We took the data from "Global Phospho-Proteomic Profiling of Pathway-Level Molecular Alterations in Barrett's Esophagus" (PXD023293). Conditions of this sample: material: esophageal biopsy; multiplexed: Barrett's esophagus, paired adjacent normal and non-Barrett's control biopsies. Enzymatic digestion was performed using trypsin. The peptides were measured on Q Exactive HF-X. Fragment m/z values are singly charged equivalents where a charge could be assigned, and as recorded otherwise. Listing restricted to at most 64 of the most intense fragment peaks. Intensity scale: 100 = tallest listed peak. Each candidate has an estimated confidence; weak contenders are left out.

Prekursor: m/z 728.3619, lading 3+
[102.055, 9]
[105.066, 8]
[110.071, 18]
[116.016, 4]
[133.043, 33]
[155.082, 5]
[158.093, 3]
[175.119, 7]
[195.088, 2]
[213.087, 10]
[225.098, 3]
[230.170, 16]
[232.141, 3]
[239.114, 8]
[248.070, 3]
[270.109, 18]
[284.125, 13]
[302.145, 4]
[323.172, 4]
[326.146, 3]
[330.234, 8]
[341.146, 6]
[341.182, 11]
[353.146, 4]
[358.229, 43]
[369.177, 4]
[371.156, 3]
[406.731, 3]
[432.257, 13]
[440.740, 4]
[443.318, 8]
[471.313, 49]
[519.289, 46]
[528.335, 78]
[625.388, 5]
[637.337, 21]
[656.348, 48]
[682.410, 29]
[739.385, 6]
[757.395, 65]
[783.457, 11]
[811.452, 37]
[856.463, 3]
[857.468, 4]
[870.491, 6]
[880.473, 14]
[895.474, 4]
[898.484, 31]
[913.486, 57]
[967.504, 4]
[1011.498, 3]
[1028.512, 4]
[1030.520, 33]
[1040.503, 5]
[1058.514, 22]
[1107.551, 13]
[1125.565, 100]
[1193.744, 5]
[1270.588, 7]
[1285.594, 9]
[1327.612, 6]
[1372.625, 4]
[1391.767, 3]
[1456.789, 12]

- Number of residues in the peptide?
  The peptide has 19 residues.

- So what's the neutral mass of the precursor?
  The neutral mass is 2182.064 Da, from (m/z − 1.00728) × 3.

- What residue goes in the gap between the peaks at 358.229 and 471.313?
  Gap 113.084: leucine or isoleucine (L/I), residue mass 113.084.

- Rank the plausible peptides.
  {"[TMT6plex]-QIGPGESC[Carbamidomethyl]PDGVTHSISGR": "99%"}

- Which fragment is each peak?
  175.12 = y1 | 232.14 = y2 | 432.26 = y4 | 519.29 = y5 | 656.35 = y6 | 757.40 = y7 | 856.46 = y8 | 913.49 = y9 | 1028.51 = y10 | 1125.57 = y11 | 1285.59 = y12 | 1372.63 = y13 | 358.23 = b1 | 471.31 = b2 | 528.34 = b3 | 625.39 = b4 | 682.41 = b5 | 811.45 = b6 | 898.48 = b7 | 1058.51 = b8 | 1270.59 = b10 | 1327.61 = b11 | 158.09 = y1-NH3 | 302.15 = y3-NH3 | 739.39 = y7-H2O | 895.47 = y9-H2O | 1107.55 = y11-H2O | 880.47 = b7-H2O | 1040.50 = b8-H2O | 330.23 = a1 | 443.32 = a2 | 783.46 = a6 | 870.49 = a7 | 1030.52 = a8 | 155.08 = int. GP | 213.09 = int. PD | 225.10 = int. HS | 239.11 = int. TH | 248.07 = int. SC[Carbamidomethyl] | 270.11 = int. PDG | 284.13 = int. PGE | 326.15 = int. THS | 341.15 = int. GPGE | 369.18 = int. PDGV | 371.16 = int. PGES | 102.06 = imm E | 110.07 = imm H | 133.04 = imm C(cam) | 230.17 = intact tag | 857.47 = y8 isotope